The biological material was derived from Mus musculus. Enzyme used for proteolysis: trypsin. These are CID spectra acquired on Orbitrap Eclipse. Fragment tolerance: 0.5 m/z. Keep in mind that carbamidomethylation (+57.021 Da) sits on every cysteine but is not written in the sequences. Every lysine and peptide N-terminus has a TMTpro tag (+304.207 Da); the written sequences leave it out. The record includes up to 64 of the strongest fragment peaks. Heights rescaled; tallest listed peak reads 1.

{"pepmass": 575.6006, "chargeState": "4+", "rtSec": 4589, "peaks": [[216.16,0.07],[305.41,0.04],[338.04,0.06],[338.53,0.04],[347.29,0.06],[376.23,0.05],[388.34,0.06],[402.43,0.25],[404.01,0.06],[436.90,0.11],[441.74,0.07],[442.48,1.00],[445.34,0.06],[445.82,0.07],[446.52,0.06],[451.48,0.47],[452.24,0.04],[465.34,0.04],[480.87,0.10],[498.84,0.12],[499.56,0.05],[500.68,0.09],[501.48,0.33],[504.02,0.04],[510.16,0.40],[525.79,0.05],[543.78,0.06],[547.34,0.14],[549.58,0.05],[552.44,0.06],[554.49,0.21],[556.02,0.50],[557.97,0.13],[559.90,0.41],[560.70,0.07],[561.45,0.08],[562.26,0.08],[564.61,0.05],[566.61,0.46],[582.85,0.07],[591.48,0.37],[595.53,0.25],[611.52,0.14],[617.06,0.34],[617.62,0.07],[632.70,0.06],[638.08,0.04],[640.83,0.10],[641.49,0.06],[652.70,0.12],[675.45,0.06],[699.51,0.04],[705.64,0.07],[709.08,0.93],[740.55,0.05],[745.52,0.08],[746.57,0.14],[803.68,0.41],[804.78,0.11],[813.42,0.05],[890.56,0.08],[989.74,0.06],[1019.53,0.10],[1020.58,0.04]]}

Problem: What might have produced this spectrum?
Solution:
#1 QQIESEVANLKK, 99%

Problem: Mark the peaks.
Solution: 451.48 -> y1; 442.48 -> y2²⁺; 498.84 -> y3²⁺; 556.02 -> y4²⁺; 591.48 -> y5²⁺; 640.83 -> y6²⁺; 705.64 -> y7²⁺; 561.45 -> b2; 803.68 -> b4; 402.43 -> b4²⁺; 890.56 -> b5; 1019.53 -> b6; 510.16 -> b6²⁺; 559.90 -> b7²⁺; 595.53 -> b8²⁺; 652.70 -> b9²⁺; 709.08 -> b10²⁺; 501.48 -> b6-H2O²⁺; 804.78 -> b4 13C; 1020.58 -> b6 13C

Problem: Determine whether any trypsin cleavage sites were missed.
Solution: 1: after K11.